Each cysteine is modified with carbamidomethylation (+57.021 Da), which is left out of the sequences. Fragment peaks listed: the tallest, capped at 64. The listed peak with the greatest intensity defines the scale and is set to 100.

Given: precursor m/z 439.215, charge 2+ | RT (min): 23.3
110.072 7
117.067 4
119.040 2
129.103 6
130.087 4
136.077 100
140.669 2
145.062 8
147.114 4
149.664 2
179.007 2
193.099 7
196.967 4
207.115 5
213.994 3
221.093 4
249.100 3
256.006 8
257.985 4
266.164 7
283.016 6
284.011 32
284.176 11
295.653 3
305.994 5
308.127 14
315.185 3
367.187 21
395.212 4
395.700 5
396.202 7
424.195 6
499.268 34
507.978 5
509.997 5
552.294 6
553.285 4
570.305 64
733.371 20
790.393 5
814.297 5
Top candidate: SGYASQHK
Reliability: 99%
Not ruled out: none
Mods: none
Elemental formula: C37H56N12O13
Calculated monoisotopic mass: 876.4090 Da
Backbone bonds with an ion: 6 of 7
Protein match: Forkhead box protein N3 (FOXN3, O00409)
Residues: 412-419
Species: Homo sapiens
What each peak is:
Imm-Y: 136.077
y5+: 570.305
y4+: 499.268
y6++: 367.187
y6+: 733.371
b3+: 308.127
y2+: 284.176
b2+: 145.062
y2-H2O+: 266.164
int(GY-CO): 193.099
Imm-H: 110.072
y1-H2O+: 129.103
int(ASQH): 424.195
y5-H2O+: 552.294
y7++: 395.700
y7+: 790.393
y3-NH3+: 395.212
y1+: 147.114
y1-NH3+: 130.087
a2+: 117.067
int(GY): 221.093

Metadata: Material from Homo sapiens was analysed. Fragmentation used: HCD.